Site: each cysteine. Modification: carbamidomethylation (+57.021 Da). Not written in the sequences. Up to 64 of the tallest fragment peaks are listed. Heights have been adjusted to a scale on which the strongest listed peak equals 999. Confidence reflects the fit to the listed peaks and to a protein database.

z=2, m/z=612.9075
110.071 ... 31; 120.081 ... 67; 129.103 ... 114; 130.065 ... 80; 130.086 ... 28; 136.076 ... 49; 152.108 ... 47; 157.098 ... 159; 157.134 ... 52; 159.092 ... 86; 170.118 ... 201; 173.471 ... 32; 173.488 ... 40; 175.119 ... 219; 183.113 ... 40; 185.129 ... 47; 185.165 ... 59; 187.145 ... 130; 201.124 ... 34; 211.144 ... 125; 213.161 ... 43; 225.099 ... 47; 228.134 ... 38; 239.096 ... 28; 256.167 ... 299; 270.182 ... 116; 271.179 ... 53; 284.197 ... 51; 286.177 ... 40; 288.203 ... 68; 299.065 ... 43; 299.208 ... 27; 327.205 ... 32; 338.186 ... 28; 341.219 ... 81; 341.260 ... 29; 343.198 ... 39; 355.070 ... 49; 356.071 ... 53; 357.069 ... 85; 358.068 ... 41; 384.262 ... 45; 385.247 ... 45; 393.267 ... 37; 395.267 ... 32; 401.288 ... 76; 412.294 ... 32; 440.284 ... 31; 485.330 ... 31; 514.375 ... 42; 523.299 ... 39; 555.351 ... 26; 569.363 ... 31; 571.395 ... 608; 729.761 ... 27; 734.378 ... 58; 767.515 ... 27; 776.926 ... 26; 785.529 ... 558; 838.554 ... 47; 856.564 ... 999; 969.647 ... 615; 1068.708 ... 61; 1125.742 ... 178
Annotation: 856.56 -> y7+ | 969.65 -> y8+ | 571.40 -> y5+ | 785.53 -> y6+ | 256.17 -> b3+ | 175.12 -> y1+ | 1125.74 -> y10+ | 157.10 -> b2+ | 270.18 -> internal-GVL | 129.10 -> a2+ | 341.22 -> internal-GVLA | 401.29 -> y3+ | 288.20 -> y2+ | 1068.71 -> y9+ | 185.17 -> internal-VL-CO | 271.18 -> y2-NH3+ | 157.13 -> internal-LA-CO | 284.20 -> internal-VLA | 185.13 -> internal-LA | 385.25 -> internal-K[+86.0368]GL | 384.26 -> y3-NH3+ | 213.16 -> internal-VL | 514.38 -> y4+ | 286.18 -> internal-AK[+86.0368] | 343.20 -> internal-AK[+86.0368]G | 393.27 -> y6++ | 412.29 -> a5+ | 485.33 -> y8++ | 440.28 -> b5+
Call: VGVLAK[+86.0368]GLLLR (high, 90%)
PTMs: hydroxyisobutyrylation on K6
Molecular formula: C57H105N15O14
Calculated mass: 1223.7965 Da
Precursor error: +3.2 ppm
Intensity explained: 73%
Protein match: Zinc finger RNA-binding protein (Zfr, O88532)
Protein positions: 791-801
Neutral mass: 1223.800 Da

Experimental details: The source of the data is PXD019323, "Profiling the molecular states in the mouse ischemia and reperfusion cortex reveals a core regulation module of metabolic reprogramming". The sample comes from Mus musculus. Protease used: trypsin. Data were collected with HCD fragmentation on Q Exactive Plus.